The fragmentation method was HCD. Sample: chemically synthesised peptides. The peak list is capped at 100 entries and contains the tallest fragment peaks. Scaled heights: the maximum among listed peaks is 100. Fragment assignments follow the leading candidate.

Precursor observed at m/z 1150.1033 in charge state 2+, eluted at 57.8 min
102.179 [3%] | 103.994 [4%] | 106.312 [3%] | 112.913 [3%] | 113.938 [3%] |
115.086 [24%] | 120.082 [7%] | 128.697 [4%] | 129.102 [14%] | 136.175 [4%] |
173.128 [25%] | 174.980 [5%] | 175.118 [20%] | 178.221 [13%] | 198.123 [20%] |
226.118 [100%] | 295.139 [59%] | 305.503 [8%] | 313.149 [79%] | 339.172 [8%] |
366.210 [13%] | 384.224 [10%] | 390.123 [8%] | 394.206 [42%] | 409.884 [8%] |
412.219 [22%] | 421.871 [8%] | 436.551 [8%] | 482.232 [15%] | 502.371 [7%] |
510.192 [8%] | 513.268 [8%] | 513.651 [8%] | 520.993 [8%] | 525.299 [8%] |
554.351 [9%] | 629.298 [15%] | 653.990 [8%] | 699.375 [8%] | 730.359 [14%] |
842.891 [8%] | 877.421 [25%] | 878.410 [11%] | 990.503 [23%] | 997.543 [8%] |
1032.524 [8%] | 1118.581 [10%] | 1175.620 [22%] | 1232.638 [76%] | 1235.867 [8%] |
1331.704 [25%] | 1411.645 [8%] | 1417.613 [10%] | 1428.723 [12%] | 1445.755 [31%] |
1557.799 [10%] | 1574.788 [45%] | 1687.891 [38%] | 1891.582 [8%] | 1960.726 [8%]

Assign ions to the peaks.
175.118	y1
482.232	y4
629.298	y5
730.359	y6
877.421	y7
990.503	y8
1118.581	y9
1175.620	y10
1232.638	y11
1331.704	y12
1445.755	y13
1574.788	y14
1687.891	y15
513.268	b5
1428.723	y13-NH3
1557.799	y14-NH3
173.128	a2
198.123	int PQ-CO
226.118	int PQ
295.139	int PQS-H2O
313.149	int PQS
412.219	int PQSV
525.299	int PQSVI
120.082	immonium F

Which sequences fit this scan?
SLPQSVIENVGGKIFTFGSYR 99%